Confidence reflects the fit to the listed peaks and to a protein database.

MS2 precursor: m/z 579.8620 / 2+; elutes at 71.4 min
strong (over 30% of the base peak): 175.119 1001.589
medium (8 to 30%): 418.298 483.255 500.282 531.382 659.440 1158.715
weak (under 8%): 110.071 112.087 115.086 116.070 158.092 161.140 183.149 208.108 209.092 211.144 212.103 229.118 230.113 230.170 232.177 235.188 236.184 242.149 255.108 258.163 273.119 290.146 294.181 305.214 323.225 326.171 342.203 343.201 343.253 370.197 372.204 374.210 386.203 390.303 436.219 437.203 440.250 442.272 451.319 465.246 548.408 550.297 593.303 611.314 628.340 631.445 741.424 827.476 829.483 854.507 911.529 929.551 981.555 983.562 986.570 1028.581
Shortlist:
- (tmtpro)-IIQPLDR (confidence 0.95)
PTMs: a TMTpro tag on the N-terminus | Theoretical neutral mass: 1157.7093 Da | Precursor mass error: +0.1 ppm | Matched intensity: 44% | Bond coverage: 5 of 6 | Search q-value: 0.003 | Source protein: FAT atypical cadherin 1 (Fat1, A0A1L1SQU7) | Position in protein: 880-886 | Species: Mus musculus | Measured neutral mass: 1157.709 Da | Stretches of unproven order: P4-L5
Peak labels:
  112.087 Imm-R-NH3
  158.092 y1-NH3
  175.119 y1
  273.119 y2-NH3
  290.146 y2
  305.214 whole tag
  326.171 int. PLD
  386.203 y3-NH3
  390.303 a1
  418.298 b1
  483.255 y4-NH3
  500.282 y4
  531.382 b2
  611.314 y5-NH3
  628.340 y5
  631.445 a3
  659.440 b3
  741.424 y6
  1158.715 parent

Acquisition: Taxonomy: Mus musculus. Recorded for this sample: material: chondrocytes; extract: total protein (unenriched); fraction: 09. Proteins were cut into peptides with trypsin. Which instrument? Orbitrap Fusion Lumos.